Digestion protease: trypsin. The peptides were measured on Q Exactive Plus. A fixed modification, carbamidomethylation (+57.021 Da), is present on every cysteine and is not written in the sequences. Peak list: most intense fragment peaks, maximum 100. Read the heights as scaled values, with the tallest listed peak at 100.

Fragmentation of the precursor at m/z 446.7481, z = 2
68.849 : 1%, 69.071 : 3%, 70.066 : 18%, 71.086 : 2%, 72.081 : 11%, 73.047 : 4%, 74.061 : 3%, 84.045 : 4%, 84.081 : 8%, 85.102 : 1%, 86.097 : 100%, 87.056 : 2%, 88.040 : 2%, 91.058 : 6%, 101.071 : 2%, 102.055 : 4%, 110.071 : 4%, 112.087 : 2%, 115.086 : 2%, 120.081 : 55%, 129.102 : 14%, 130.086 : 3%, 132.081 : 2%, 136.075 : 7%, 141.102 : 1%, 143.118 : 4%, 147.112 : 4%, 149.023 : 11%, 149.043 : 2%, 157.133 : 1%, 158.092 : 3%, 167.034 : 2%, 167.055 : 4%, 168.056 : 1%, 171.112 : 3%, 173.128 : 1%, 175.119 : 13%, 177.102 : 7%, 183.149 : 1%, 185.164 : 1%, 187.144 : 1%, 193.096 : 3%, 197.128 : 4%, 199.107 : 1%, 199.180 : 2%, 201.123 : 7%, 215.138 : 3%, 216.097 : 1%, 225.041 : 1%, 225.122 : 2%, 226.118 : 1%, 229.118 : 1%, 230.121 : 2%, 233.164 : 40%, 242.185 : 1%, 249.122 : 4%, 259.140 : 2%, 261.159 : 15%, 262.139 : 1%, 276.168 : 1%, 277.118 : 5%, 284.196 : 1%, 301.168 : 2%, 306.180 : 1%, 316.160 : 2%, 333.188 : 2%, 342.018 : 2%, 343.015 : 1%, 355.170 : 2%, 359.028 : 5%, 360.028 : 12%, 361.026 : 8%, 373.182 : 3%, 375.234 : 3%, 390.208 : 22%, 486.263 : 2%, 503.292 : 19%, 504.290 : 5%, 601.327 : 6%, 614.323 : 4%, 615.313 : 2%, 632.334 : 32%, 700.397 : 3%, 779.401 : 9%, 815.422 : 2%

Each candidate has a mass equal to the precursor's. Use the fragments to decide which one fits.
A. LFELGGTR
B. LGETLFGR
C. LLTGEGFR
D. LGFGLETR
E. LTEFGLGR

LFELGGTR, candidate A.

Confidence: 0.99
Fragment matches: [(175.119, "y(1)"), (276.168, "y(2)"), (333.188, "y(3)"), (632.334, "y(6)"), (779.401, "y(7)"), (261.159, "b(2)"), (390.208, "b(3)"), (503.292, "b(4)"), (158.092, "y(1)-NH3"), (259.140, "y(2)-NH3"), (316.160, "y(3)-NH3"), (373.182, "y(4)-NH3"), (486.263, "y(5)-NH3"), (614.323, "y(6)-H2O"), (615.313, "y(6)-NH3"), (233.164, "a(2)"), (216.097, "internal GGT"), (249.122, "internal FE-CO"), (277.118, "internal FE"), (74.061, "immonium T"), (84.045, "immonium E-H2O"), (86.097, "immonium L/I"), (102.055, "immonium E"), (112.087, "immonium R-NH3"), (120.081, "immonium F")]
Likely interfering peptide: IGLLKDVPETVR, charge 3, m/z 447.27; its peaks: b(2) 171.112, b(3) 284.196, y(3) 375.234, y(5) 601.327, y(6) 700.397, y(7) 815.422